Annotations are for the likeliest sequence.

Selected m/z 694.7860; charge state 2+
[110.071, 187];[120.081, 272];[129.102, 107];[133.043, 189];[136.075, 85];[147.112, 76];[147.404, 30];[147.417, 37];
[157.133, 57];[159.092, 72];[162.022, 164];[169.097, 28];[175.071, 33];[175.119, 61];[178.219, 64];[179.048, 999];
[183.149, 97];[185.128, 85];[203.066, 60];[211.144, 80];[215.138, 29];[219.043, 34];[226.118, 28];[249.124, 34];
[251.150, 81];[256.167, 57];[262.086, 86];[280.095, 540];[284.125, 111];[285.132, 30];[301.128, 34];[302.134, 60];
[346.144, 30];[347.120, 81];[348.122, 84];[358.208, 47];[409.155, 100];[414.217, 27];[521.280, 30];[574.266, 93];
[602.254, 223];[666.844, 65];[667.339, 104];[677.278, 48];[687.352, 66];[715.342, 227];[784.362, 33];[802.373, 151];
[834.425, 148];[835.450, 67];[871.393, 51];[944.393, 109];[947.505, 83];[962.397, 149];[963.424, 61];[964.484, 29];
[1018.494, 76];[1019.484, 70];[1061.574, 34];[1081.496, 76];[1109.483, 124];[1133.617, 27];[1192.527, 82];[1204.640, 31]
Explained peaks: y1 +C(+57.02) (179.048) | y2 +T (280.095) | b2 +DS (203.066) | b3 +V (302.134) | b5 +YH (602.254) | b6 +L (715.342) | b7 +S (802.373) | b8 +C(+57.02) (962.397) | y2-H2O (262.086) | y3-H2O (409.155) | b3-H2O (284.125) | b7-H2O (784.362) | b8-H2O (944.393) | a2 (175.071) | a5 (574.266) | a6 (687.352) | int FT (249.124) | int HL (251.150) | int YH (301.128) | int YHL (414.217) | imm. H (110.071) | imm. F (120.081) | imm. C(cam) (133.043) | imm. Y (136.075) | b3-H2O+i (285.132)
Top candidate: DSVYHLSC(+57.02)FTC(+57.02) (confident)
Mass error: +2.7 ppm
Matched intensity: 61%

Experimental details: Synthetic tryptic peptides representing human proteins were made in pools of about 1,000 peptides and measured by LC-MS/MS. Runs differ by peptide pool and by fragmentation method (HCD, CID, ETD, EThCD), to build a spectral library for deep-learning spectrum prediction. Conditions of this sample: run type: standard; material: synthetic tryptic peptide pool. Which instrument and fragmentation? Orbitrap Fusion ETD and HCD. Origin: chemical peptide synthesis.